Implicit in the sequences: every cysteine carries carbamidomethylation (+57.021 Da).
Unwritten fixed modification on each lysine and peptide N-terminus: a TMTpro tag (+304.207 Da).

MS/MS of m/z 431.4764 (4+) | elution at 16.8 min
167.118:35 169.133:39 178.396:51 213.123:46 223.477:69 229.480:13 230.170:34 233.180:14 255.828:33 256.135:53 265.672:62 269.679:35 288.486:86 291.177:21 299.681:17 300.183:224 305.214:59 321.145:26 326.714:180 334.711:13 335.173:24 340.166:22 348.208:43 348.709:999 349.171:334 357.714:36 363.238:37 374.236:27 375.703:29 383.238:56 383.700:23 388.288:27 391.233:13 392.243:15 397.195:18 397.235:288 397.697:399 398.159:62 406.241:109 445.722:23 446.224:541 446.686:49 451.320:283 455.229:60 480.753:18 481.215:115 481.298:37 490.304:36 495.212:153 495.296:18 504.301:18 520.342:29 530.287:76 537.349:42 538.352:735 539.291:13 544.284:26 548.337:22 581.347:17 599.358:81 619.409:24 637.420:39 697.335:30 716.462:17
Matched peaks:
451.320  y1
538.352  y2
269.679  y2²⁺
637.420  y3
398.159  b3²⁺
446.686  b4²⁺
495.212  b5²⁺
520.342  y2-H2O
619.409  y3-H2O
716.462  y4-H2O
539.291  y7-H2O²⁺
265.672  b2-H3PO4²⁺
697.335  b3-H3PO4
349.171  b3-H3PO4²⁺
397.697  b4-H3PO4²⁺
446.224  b5-H3PO4²⁺
544.284  b7-H3PO4²⁺
391.233  int(PPPV)
305.214  cleaved tag
Candidate peptides: {"S[Phospho]RS[Phospho]PPPVSK": "99%"}
Modified residues: phosphorylation on S1 and phosphorylation on S3; Formula: C57[13C]14H123N15[15N]4O25P2; Calculated mass: 1721.8764 Da; Mass error: +0.1 ppm; Intensity explained: 47%; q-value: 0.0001; Taxon: Homo sapiens; Measured neutral mass: 1721.876 Da; Residues whose order the peaks leave open: S1-S3

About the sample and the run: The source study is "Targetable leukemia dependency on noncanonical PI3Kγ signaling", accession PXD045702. The biological source of the sample is Homo sapiens. Digested with trypsin. Acquisition details: instrument Orbitrap Fusion Lumos, fragmentation HCD.